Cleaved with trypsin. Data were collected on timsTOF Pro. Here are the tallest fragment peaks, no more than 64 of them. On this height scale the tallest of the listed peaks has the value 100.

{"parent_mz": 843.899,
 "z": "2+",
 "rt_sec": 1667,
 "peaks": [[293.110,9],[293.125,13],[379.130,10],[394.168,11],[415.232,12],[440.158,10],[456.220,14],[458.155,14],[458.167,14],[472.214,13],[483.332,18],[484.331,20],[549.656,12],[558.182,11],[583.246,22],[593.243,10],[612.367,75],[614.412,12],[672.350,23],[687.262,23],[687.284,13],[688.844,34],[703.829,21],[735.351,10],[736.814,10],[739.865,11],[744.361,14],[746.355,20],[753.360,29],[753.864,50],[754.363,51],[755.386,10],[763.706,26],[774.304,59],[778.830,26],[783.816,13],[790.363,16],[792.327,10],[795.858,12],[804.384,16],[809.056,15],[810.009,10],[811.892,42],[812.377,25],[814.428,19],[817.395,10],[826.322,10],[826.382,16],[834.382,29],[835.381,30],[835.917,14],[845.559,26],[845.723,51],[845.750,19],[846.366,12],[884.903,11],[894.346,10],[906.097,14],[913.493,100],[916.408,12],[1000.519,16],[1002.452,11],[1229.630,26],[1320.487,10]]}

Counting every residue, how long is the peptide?
14 amino acid residues.

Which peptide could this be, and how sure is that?
IQKLESDVSTQM(ox)EY 99%

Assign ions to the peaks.
293.110: y2-H2O | 458.155: y3 | 483.332: b4 | 612.367: b5 | 687.262: y5 | 688.844: b12²⁺ | 744.361: b13-H2O²⁺ | 753.360: b13²⁺ | 753.864: b13²⁺+i | 754.363: b13²⁺+2i | 774.304: y6 | 778.830: y13-NH3²⁺ | 811.892: precursor-CH4SO²⁺ | 814.428: b7 | 835.381: precursor-NH3²⁺ | 913.493: b8 | 1000.519: b9 | 1229.630: b11

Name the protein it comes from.
Fibrinogen beta chain (FGB, P02676), residues 186 to 199.

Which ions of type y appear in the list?
y3, y5 and y6.